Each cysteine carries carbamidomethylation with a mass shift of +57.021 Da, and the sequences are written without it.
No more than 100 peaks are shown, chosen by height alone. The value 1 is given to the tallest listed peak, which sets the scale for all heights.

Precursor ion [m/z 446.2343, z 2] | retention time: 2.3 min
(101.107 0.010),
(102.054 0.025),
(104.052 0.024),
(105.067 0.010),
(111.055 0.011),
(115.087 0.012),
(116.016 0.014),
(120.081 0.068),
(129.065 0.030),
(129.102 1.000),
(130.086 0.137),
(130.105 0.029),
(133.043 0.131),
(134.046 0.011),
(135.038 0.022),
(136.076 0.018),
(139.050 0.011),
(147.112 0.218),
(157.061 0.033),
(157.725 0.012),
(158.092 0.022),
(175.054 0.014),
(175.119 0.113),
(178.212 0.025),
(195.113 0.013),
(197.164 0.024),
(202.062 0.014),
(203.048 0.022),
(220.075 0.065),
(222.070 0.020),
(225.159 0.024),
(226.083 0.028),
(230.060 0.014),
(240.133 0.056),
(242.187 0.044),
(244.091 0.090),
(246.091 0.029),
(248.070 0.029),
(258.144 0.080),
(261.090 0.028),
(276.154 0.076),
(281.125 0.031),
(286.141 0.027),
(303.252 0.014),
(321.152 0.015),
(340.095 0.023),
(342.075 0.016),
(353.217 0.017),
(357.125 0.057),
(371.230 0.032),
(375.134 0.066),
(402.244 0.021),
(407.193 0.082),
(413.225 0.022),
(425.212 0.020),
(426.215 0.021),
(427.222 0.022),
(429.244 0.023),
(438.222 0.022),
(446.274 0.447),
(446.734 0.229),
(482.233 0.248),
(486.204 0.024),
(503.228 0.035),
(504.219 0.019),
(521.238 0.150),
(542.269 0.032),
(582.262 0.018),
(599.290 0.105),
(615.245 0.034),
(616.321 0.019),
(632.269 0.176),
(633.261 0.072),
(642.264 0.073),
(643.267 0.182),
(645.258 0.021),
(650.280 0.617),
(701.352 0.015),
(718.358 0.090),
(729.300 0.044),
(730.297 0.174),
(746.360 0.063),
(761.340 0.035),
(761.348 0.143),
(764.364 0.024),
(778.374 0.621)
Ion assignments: 129.102: y1-H2O, 778.374: y6, 650.280: y5, 147.112: y1, 632.269: y5-H2O, 521.238: y4, 761.348: y6-NH3, 130.086: y1-NH3, 599.290: b5-NH3, 244.091: internal EN, 407.193: y3, 258.144: y2-H2O, 276.154: y2, 633.261: y5-NH3, 375.134: internal ENM, 242.187: b2, 503.228: y4-H2O, 371.230: b3, 130.105: y1-H2O 13C, 246.091: internal NM, 261.090: internal ME, 226.083: internal EN-H2O, 102.054: imm E, 104.052: imm M, 225.159: b2-NH3, 616.321: b5, 504.219: y4-NH3, 353.217: b3-H2O, 101.107: imm K
Leading candidate: LKENMEK - 0.50; or IKENMEK - 0.50

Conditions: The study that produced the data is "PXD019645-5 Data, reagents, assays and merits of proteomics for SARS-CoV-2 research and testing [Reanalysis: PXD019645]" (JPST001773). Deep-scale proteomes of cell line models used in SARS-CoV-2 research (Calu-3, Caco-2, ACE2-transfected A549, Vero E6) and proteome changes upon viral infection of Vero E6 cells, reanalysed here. Protease for the digest: trypsin. The mass spectrometer was Orbitrap Fusion Lumos.